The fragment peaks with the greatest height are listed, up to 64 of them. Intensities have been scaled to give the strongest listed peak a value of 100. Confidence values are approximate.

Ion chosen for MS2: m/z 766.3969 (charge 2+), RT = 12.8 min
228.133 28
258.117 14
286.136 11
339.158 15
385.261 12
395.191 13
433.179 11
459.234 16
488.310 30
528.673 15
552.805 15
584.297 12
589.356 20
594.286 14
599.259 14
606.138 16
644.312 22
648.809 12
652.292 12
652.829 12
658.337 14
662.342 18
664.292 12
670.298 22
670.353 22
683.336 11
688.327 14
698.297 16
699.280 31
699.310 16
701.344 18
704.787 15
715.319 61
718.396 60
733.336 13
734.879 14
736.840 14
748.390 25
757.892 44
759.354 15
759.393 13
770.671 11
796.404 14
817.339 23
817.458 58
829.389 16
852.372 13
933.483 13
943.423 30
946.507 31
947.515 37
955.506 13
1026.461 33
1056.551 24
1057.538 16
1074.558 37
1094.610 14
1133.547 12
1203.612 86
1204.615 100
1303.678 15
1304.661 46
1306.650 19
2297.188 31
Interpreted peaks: 488.310 is y(4); 589.356 is y(5) +T; 718.396 is y(6) +E; 817.458 is y(7) +V; 946.507 is y(8) +E; 1074.558 is y(9) +Q; 1203.612 is y(10) +E; 1304.661 is y(11) +T; 652.829 is y(11)^2; 228.133 is b(2) +[+57.0215]-GL; 715.319 is b(6); 943.423 is b(8) +VE; 1056.551 is y(9)-18; 1057.538 is y(9)-17; 644.312 is y(11)-17^2; 698.297 is b(6)-17; 1026.461 is b(9)-18; 757.892 is prec-17^2; 947.515 is y(8) M+1; 1204.615 is y(10) M+1
Possible peptides:
1. [+57.0215]-GLTEQEVETILDK (60%)

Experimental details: Derived from Mus musculus. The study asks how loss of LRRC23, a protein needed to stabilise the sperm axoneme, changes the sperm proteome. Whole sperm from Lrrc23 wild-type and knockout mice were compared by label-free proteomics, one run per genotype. Sample details: material: sperm; genotype: wild type; extract: urea lysate, trypsin digest. The peptides result from digestion with trypsin. Data acquired on timsTOF Pro.